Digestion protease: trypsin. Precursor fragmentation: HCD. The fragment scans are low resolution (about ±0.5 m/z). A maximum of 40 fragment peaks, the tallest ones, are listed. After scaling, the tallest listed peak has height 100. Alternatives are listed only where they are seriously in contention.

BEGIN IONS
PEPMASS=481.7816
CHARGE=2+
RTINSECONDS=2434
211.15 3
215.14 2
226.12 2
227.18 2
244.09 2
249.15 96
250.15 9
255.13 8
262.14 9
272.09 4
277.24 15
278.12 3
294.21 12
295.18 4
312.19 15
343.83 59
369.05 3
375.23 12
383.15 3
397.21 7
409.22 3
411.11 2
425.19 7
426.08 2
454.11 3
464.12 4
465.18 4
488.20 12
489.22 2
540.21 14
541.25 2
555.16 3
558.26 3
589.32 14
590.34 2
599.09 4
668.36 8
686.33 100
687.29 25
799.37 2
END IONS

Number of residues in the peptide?
Residue count: 8.

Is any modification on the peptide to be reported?
No, none.

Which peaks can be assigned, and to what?
- 262.14: y2 +DK
- 375.23: y3 +L
- 488.20: y4 +L
- 589.32: y5 +T
- 686.33: y6 +P
- 343.83: y6^2
- 277.24: b2 +YL
- 244.09: y2-H2O
- 668.36: y6-H2O
- 249.15: a2
- 489.22: y4 isotope
- 590.34: y5 isotope
- 687.29: y6 isotope

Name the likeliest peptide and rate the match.
YLPTLLDK (confidence 0.99)

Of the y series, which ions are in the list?
y2, y3, y4, y5 and y6.

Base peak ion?
The peak at m/z 686.33 is assigned to y6, which represents the last 6 residues (PTLLDK), charge 1+.

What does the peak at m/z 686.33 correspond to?
The m/z 686.33 peak is y6, meaning the last 6 residues (PTLLDK), charge 1+.